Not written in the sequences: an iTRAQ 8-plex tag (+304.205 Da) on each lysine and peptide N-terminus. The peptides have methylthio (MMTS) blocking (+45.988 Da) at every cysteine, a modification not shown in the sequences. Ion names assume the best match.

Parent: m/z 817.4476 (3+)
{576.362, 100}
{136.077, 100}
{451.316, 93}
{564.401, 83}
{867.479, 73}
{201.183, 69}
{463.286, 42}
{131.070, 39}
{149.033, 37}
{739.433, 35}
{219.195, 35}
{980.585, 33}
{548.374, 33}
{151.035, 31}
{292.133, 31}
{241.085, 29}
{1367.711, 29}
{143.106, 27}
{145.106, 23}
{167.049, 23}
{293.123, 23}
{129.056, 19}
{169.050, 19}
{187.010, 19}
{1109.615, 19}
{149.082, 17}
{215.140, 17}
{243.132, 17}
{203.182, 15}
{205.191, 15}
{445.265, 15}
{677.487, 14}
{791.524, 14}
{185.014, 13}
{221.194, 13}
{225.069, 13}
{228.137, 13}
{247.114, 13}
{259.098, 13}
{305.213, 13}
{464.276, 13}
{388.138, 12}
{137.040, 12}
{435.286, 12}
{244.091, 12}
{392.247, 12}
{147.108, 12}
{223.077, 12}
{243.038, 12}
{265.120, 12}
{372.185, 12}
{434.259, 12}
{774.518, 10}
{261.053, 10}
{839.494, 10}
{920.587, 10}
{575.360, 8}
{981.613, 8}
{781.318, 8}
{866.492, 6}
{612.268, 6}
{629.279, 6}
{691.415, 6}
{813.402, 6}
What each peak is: 451.316 (y1 +K), 564.401 (y2 +L), 677.487 (y3 +L), 791.524 (y4 +N), 920.587 (y5 +E), 392.247 (b1 +S), 463.286 (b2 +A), 576.362 (b3 +I), 739.433 (b4 +Y), 867.479 (b5 +Q), 980.585 (b6 +L), 1109.615 (b7 +E), 1367.711 (b9 +EE), 774.518 (y4-NH3), 445.265 (b2-H2O), 435.286 (a2), 548.374 (a3), 839.494 (a5), 215.140 (internal-LE-CO), 243.132 (internal-LE), 244.091 (internal-EN), 388.138 (internal-EEE), 136.077 (Imm-Y), 305.213 (intact tag)
Call: SAIYQLEEEYENLLK
Reliability: confident, 99%
Competing matches: none close
Modified residues: only the fixed ones; Mass error: +0.3 ppm; Bonds covered: 13 of 14; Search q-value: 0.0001

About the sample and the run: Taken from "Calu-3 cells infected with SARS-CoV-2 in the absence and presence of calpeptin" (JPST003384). The sample was sourced from Homo sapiens. Experimental condition: strain: Calu-3; material: cells. The digest was prepared with trypsin. The mass spectrometer was TripleTOF 5600.